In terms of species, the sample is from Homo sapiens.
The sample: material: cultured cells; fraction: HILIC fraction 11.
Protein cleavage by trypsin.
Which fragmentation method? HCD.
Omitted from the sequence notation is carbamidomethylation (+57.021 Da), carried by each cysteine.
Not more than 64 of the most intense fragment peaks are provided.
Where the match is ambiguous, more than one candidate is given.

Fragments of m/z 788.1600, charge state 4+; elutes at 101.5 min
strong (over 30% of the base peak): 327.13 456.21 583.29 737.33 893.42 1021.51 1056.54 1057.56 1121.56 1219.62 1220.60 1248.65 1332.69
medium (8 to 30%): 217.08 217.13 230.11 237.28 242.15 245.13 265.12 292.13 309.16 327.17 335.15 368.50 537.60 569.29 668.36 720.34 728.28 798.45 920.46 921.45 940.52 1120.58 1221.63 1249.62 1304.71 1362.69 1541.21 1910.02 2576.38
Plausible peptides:
* LQGRPFVEEYIPTQEIQVTSIHWSYK with an M+1 precursor [85%]
Explained intensity: 50%
Bonds covered: 11 of 25
Source protein: Rab-like protein 6 (RABL6, Q3YEC7)
Observed mass: 3148.611 Da (M+1 peak)
Residues whose order the peaks leave open: L1-Q2, G3-V7, P12-I16, S20-I21, W23-K26
Peak assignments:
242.15 → b2
309.16 → int(PTQ-H2O)
327.17 → int(PTQ)
456.21 → int(PTQE)
569.29 → int(PTQEI)
583.29 → y4
720.34 → y5
798.45 → b7
920.46 → y7
1021.51 → y8
1056.54 → b9
1120.58 → y9
1219.62 → b10
1248.65 → y10
1332.69 → b11